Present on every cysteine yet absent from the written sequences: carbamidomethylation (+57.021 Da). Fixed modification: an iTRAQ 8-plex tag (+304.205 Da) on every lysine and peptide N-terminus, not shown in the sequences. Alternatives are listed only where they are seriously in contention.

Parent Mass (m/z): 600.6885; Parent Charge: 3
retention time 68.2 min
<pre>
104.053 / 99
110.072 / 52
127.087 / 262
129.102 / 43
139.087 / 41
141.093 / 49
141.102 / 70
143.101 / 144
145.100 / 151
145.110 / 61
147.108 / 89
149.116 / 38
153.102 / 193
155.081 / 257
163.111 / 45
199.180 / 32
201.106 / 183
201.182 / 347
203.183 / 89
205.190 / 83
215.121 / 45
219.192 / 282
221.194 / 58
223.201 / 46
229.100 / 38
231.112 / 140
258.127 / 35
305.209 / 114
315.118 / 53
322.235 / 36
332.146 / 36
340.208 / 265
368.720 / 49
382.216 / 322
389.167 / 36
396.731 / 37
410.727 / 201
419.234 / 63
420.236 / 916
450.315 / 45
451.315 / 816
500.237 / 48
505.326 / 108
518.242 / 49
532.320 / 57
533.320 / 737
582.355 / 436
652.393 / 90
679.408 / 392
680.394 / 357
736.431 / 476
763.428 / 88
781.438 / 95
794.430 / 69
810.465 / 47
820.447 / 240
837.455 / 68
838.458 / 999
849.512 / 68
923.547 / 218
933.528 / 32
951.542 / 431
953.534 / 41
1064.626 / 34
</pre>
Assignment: DIFTGLIGPMK
Estimated probability: 0.99
Elemental formula: C69[13C]14H138N18[15N]2O21S
Bond coverage: 10 of 10
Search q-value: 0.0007
From protein: Ceruloplasmin (CP, P00450)
Protein positions: 548-558
Species: Homo sapiens
Ion assignments: 451.315: y1 +K, 582.355: y2 +M, 679.408: y3 +P, 340.208: y3++, 736.431: y4 +G, 368.720: y4++, 849.512: y5 +I, 420.236: b1 +D, 533.320: b2 +I, 680.394: b3 +F, 781.438: b4 +T, 838.458: b5 +G, 951.542: b6 +L, 1064.626: b7 +I, 763.428: b4-H2O, 820.447: b5-H2O, 933.528: b6-H2O, 505.326: a2, 652.393: a3, 810.465: a5, 923.547: a6, 127.087: internal GP-CO, 155.081: internal GP, 201.106: internal PM-CO, 229.100: internal PM, 104.053: imm M, 305.209: intact tag

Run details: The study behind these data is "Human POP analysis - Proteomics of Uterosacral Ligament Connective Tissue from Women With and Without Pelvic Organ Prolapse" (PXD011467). Sample from Homo sapiens. Conditions of this sample: material: uterosacral ligament connective tissue. The digest was prepared with trypsin. The peptides were measured on Q Exactive.